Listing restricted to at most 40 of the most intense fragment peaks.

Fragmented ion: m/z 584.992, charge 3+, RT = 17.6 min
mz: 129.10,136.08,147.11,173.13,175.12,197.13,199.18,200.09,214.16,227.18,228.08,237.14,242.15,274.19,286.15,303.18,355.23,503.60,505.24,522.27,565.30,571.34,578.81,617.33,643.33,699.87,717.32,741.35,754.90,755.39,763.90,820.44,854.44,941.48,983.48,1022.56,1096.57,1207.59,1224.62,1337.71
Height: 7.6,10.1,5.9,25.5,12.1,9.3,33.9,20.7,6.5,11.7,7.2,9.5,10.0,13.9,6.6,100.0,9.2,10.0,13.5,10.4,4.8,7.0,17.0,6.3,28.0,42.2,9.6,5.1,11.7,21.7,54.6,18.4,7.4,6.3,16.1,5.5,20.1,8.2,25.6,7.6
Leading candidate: ILQIELAVRPDSDQR (confidence 0.99)
Mods: none
Chemical formula: C75H129N23O25
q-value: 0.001
Measured neutral mass: 1751.954 Da
Order not fixed by the main ion series: A7-R9, P10-D11, S12-D13
Matched peaks: 175.12 -> y(1)+, 199.18 -> a(2)+, 214.16 -> internal-LQ-CO, 227.18 -> b(2)+, 242.15 -> internal-LQ, 286.15 -> y(2)-NH3+, 303.18 -> y(2)+, 355.23 -> b(3)+, 505.24 -> y(4)+, 522.27 -> y(9)++, 578.81 -> y(10)++, 643.33 -> y(11)++, 699.87 -> y(12)++, 717.32 -> y(6)+, 754.90 -> y(13)-H2O++, 755.39 -> y(13)-NH3++, 763.90 -> y(13)++, 820.44 -> y(14)++

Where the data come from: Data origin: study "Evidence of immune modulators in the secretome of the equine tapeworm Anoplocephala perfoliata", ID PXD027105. Conditions of this sample: organism: Anoplocephala perfoliata; material: excretory-secretory products (culture supernatant of adult worms); medium: supplemented DMEM; time: 5 h in vitro maintenance. Digestion was done with trypsin. The peptides were measured on Q Exactive HF.